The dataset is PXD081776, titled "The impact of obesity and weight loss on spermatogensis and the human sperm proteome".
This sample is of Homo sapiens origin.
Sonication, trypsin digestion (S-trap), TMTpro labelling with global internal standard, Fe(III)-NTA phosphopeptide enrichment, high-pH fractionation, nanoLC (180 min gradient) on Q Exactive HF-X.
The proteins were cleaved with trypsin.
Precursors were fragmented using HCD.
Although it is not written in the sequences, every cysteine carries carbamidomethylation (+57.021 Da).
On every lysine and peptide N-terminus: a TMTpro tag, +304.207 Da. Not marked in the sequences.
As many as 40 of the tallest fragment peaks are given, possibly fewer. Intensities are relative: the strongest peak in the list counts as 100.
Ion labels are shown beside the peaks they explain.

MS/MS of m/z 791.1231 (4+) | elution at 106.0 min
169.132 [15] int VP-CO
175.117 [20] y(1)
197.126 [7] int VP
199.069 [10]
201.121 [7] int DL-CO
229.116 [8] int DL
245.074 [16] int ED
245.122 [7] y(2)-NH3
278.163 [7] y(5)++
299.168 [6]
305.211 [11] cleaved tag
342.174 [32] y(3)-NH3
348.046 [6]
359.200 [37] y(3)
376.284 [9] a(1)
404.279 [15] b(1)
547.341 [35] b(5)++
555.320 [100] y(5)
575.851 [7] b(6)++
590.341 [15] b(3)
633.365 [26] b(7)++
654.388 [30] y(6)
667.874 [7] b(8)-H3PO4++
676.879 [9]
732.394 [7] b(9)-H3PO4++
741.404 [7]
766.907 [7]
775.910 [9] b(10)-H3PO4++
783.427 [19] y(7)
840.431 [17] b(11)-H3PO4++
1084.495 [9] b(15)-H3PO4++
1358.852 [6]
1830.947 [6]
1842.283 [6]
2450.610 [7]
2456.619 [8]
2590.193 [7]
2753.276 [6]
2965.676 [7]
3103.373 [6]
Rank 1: VADAKGDS[+79.9663]ESEEDEDLEVPVPSR, favoured, 70%; VADAKGDSES[+79.9663]EEDEDLEVPVPSR, outside chance, 30%